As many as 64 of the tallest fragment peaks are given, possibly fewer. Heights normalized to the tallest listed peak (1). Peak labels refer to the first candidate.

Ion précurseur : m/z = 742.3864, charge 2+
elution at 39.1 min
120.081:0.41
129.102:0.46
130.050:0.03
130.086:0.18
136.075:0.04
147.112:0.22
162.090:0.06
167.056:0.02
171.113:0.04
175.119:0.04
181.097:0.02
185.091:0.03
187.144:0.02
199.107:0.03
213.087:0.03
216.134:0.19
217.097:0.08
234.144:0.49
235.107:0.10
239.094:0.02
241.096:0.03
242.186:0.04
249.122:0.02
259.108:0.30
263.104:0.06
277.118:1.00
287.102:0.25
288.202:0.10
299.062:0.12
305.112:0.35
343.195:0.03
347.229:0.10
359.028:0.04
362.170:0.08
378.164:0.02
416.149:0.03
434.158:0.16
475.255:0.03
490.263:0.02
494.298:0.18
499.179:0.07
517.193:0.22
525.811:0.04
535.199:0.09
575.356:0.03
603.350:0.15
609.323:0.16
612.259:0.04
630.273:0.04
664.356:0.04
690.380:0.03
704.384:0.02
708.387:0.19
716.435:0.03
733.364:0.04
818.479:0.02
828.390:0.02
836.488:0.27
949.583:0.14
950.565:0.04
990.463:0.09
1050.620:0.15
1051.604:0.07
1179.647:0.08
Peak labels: y1 at 147.112, y2 at 234.144, y3 at 347.229, y4 at 494.298, y5 at 609.323, y6 at 708.387, y7 at 836.488, y8 at 949.583, y9 at 1050.620, y9^2 at 525.811, y10 at 1179.647, b2 at 305.112, b3 at 434.158, b4 at 535.199, b8 at 990.463, y1-18 at 129.102, y1-17 at 130.086, y2-18 at 216.134, y6-18 at 690.380, y7-18 at 818.479, b2-18 at 287.102, b3-18 at 416.149, b4-18 at 517.193, b5-18 at 630.273, a1 at 130.050, a2 at 277.118, DF-28 internal at 235.107, LK internal at 242.186, DF internal at 263.104, KVD internal at 343.195, VDF internal at 362.170, FET internal at 378.164, VDFL internal at 475.255, KVDF internal at 490.263, imm(F) at 120.081
Putative peptide: [+42.0106]-DFETLKVDFLSK (prob. 85%)
Modifications: acetylation on the N-terminus
Share of listed intensity explained: 79%
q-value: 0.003
Protein match: Glutathione S-transferase class-mu 26 kDa isozyme (P08515)
Protein positions: 114-125
Neutral mass: 1482.758 Da
Residues whose order the peaks leave open: D1-F2

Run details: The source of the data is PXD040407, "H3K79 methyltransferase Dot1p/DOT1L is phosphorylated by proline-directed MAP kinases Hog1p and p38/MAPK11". The sample is from Saccharomyces cerevisiae. The proteins had been digested by trypsin. Measured on Q Exactive HF.